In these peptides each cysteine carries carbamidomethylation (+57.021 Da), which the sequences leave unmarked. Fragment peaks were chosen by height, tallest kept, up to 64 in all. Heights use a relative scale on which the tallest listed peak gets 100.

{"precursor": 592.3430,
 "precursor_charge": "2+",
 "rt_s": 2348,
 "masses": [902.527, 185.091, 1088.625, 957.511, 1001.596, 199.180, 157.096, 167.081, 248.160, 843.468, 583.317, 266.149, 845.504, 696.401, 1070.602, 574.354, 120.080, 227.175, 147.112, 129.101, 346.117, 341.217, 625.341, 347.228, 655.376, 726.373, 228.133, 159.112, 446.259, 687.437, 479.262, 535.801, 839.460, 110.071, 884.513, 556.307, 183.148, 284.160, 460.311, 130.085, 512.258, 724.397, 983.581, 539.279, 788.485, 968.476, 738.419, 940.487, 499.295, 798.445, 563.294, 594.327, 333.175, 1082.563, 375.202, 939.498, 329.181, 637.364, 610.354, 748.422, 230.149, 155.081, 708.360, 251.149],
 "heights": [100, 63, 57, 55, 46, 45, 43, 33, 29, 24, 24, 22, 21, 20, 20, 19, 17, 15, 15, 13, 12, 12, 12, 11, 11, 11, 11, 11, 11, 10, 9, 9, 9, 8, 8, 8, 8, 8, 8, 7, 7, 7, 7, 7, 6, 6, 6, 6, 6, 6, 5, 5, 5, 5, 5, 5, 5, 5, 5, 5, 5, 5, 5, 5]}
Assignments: y8 957.51, a2 199.18, y7 843.47, y5 583.32, y6 696.40, y9 1070.60, immonium F 120.08, b2 227.18, y1 147.11, y1-H2O 129.10, b3 341.22, y4 446.26, y8²⁺ 479.26, y9²⁺ 535.80, immonium H 110.07, y1-NH3 130.09, int NFLH 512.26, y8-NH3 940.49, y3 333.18, int LNF 375.20, y8-H2O 939.50
Best hit: ILNFLHLGEK - high
Modified residues: none
Elemental formula: C56H90N14O14
Monoisotopic mass: 1182.6761 Da
Intensity explained: 33%
Bonds covered: 8 of 9
Source protein: KAP P-loop domain protein (Fjoh_2126, A5FI21)
Location: 691-700
Neutral mass: 1182.671 Da

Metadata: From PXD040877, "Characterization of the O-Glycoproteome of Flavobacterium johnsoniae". The analysed material came from Flavobacterium johnsoniae UW101. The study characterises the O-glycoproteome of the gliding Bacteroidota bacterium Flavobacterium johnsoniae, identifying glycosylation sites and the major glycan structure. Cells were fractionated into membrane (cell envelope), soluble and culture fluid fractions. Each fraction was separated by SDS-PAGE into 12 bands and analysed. Conditions of this sample: strain: UW101; extract: SDS-PAGE gel bands, trypsin digest. Protease: trypsin. Run on Orbitrap Fusion Lumos.